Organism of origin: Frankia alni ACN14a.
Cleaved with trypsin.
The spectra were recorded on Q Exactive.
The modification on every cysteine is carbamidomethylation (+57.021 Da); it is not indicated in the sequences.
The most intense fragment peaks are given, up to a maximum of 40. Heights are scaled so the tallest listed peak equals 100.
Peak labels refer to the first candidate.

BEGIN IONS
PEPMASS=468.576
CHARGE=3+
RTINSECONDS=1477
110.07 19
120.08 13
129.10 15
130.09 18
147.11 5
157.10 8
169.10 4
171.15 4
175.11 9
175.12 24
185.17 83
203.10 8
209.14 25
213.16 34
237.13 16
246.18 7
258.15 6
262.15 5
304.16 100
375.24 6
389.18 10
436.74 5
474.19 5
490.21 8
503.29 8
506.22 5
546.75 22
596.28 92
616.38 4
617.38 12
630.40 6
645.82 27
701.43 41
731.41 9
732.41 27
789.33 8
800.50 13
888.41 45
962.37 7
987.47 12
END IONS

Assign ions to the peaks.
y1 (175.12), y2 (304.16), y4 (506.22), y6++ (389.18), y8++ (490.21), y9++ (546.75), y10++ (596.28), y11++ (645.82), b2 (213.16), y8-NH3 (962.37), a2 (185.17), int(SDRD) (474.19)

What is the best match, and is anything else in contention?
1. IVVLSDRDSDER (99%)

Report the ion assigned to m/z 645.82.
m/z 645.82 corresponds to y11++, i.e. the last 11 residues (VVLSDRDSDER), charge 2+.

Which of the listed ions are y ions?
y1, y2, y4, y6, y8, y9, y10 and y11.

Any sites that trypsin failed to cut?
1 in total, after R7.

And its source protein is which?
Glutamate synthase, large subunit (gltB, Q0RFY3), residues 639 to 650.